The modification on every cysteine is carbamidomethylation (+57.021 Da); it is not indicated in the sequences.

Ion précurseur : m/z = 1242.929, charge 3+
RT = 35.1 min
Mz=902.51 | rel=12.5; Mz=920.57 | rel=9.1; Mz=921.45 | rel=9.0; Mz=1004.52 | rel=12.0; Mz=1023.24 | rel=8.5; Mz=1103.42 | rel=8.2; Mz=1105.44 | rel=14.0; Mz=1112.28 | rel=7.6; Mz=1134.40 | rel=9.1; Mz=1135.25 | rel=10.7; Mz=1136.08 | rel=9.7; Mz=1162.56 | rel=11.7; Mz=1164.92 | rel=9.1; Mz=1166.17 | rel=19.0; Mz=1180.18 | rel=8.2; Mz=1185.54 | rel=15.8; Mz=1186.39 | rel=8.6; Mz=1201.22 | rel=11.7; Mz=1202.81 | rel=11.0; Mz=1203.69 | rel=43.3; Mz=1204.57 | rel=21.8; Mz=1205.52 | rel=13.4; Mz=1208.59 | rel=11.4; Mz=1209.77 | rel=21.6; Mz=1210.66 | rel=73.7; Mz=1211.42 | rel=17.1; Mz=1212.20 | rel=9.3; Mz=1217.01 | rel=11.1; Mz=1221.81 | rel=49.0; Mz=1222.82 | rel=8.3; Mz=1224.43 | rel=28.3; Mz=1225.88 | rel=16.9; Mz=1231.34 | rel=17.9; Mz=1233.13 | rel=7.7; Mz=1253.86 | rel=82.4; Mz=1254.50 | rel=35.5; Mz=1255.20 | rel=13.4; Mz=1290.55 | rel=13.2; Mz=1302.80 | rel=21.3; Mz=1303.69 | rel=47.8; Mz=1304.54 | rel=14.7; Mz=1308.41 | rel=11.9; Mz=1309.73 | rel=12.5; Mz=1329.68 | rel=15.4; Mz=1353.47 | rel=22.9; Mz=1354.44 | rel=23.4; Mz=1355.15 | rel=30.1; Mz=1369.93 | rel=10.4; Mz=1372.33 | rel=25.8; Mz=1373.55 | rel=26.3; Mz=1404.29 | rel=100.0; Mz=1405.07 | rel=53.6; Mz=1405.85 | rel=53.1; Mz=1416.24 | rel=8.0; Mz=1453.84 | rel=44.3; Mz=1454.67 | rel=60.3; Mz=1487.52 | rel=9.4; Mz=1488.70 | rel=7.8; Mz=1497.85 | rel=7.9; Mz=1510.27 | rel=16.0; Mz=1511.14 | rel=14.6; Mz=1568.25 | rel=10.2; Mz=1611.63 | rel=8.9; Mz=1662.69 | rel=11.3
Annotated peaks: 1253.86 y22++ | 1404.29 y25++ +TTV | 1453.84 y26++ +V | 1510.27 y27++ +L | 1611.63 y29++ +SD | 920.57 b9 | 1221.81 b12 +TTV | 1308.41 b24++ | 902.51 b9-H2O | 1203.69 b12-H2O | 1204.57 b12-H2O M+1 | 1222.82 b12 M+1
Assignment: GALYTSDLVTTVSPTYAEELKDPYYGEGLDGVM[Oxidation]R
Confidence: probable, 90%
Molecular formula: C165H252N38O58S | Calculated mass: 3725.7658 Da | Share of listed intensity explained: 30% | Bond coverage: 6 of 33 | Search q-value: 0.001 | Residues whose order the peaks leave open: G1-T5, S6-D7, T10-V12, S13-Y24, Y25-R34

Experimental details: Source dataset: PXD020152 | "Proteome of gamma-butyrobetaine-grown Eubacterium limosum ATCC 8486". The sample was prepared from Eubacterium limosum. Sample details: strain: ATCC 8486; genome: CP019962.1; material: cells; treatment: gamma-butyrobetaine as growth substrate; dose: 50 mM; medium: defined anaerobic low salt medium. The protease here was trypsin. Instrument = Orbitrap Fusion. Expect fragment mass errors of up to 0.5 m/z.